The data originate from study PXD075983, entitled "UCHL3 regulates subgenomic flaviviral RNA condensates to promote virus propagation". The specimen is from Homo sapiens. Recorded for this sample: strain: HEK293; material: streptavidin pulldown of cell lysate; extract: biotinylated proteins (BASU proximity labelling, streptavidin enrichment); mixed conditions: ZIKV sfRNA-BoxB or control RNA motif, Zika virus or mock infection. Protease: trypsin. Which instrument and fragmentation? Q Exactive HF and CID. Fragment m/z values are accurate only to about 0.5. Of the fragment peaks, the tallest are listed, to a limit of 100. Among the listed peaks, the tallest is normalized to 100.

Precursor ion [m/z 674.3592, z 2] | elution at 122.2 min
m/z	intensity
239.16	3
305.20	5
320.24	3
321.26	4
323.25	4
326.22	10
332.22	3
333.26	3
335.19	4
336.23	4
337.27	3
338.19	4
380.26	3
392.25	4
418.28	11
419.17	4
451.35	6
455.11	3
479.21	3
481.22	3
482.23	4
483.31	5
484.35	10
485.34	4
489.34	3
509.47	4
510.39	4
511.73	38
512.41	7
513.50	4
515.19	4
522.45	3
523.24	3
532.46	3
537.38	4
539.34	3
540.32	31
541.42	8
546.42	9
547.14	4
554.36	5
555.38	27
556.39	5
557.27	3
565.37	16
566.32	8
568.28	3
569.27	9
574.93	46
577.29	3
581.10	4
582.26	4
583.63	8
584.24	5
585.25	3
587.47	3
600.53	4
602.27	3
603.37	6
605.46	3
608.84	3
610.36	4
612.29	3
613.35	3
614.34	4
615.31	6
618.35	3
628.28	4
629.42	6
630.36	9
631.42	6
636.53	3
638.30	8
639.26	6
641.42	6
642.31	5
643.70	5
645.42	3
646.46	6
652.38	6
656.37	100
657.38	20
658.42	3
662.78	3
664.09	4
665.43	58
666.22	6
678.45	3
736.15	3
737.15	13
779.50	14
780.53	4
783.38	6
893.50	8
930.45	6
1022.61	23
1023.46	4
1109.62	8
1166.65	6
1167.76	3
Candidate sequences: {"[+304.2071]-LFLTNESGY": 0.50, "[+304.2071]-LFITNESGY": 0.50}
Precursor neutral mass: 1346.704 Da
Assigned peaks under the best match:
239.16,y2+
326.22,y3+
418.28,b1+
419.17,b1+ isotope
455.11,y4+
537.38,a2+
565.37,b2+
569.27,y5+
665.43,prec-H2O++
678.45,b3+
779.50,b4+
780.53,b4+ isotope
783.38,y7+
893.50,b5+
930.45,y8+
1022.61,b6+
1023.46,b6+ isotope
1109.62,b7+
1166.65,b8+
1167.76,b8+ isotope